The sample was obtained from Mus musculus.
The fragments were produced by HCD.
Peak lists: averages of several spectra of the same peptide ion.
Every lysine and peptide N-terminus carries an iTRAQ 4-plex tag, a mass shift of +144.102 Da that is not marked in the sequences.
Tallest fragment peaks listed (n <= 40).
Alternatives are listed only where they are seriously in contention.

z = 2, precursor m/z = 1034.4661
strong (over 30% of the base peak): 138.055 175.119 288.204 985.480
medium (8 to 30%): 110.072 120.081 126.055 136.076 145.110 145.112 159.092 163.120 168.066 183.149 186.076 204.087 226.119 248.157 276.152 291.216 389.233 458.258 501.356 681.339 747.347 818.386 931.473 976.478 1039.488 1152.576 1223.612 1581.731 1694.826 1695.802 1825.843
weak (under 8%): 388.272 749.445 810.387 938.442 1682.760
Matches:
  MIS[Phospho]SSDAITQEFMDLR: 70%
  MISSS[Phospho]DAITQEFMDLR: 15%
  MISS[Phospho]SDAITQEFMDLR: 10%
From protein: Microtubule-actin cross-linking factor 1, isoforms 1/2/3/4 (Macf1, Q9QXZ0)
Annotated peaks (top candidate):
120.081 → Imm-F
145.110 → tag ion
175.119 → y1
248.157 → a1
276.152 → b1
288.204 → y2
389.233 → b2
458.258 → b3-H3PO4
681.339 → y5
747.347 → b6-H3PO4
810.387 → y6
818.386 → b7-H3PO4
931.473 → b8-H3PO4
938.442 → y7
985.480 → parent-H3PO4++
1039.488 → y8
1152.576 → y9
1223.612 → y10
1581.731 → y14-H3PO4
1682.760 → b14-H3PO4
1694.826 → y15-H3PO4
1695.802 → y15-H3PO4 M+1